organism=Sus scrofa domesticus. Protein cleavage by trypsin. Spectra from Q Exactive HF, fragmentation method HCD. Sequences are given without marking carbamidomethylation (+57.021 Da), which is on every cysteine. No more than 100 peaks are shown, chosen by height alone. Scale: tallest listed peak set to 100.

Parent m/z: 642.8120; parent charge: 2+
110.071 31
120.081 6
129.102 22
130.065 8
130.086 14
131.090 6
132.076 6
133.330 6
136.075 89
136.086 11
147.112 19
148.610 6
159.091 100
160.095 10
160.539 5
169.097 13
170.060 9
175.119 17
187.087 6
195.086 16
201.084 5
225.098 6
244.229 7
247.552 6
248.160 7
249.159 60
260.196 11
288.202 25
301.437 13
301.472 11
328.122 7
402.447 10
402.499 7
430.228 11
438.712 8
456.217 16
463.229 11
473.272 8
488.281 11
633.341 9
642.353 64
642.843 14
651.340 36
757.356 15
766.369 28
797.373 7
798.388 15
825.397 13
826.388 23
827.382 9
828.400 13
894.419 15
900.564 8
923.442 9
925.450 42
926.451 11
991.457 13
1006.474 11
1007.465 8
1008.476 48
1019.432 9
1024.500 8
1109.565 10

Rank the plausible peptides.
YLNQDYAELR
Confidence: 99%
Other contenders: n/a

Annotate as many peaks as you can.
175.119 y1, 288.202 y2, 488.281 y4, 651.340 y5, 766.369 y6, 894.419 y7, 1008.476 y8, 633.341 y5-H2O, 438.712 y7-H2O++, 991.457 y8-NH3, 249.159 a2, 136.075 imm. Y

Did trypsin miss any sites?
No, none.

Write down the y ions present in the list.
y1, y2, y4, y5, y6, y7 and y8.

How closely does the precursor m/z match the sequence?
Computed m/z 642.8146, giving -4.0 ppm error.